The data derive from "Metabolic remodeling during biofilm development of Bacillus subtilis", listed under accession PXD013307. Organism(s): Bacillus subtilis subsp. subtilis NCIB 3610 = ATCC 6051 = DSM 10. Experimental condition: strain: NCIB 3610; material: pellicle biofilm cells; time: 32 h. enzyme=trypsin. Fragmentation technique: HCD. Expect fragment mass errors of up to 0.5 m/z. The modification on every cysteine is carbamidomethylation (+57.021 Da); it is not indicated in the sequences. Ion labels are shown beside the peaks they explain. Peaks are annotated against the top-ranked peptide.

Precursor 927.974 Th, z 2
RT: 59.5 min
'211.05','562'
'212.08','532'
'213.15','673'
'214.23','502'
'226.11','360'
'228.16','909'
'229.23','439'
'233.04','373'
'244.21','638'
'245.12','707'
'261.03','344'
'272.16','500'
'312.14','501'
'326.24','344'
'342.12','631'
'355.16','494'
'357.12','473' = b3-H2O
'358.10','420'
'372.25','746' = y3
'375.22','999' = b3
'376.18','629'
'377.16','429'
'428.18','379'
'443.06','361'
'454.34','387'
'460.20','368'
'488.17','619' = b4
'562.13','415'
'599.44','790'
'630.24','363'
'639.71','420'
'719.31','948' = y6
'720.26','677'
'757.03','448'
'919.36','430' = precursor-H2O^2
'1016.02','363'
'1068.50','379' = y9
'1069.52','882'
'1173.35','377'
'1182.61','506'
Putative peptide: MGWLWLYADPLHPQK [fairly high, 90%]
Elemental formula: C90H127N21O20S; Bond coverage: 5 of 14; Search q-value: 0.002; Taxon: Bacillus subtilis; Observed mass: 1853.933 Da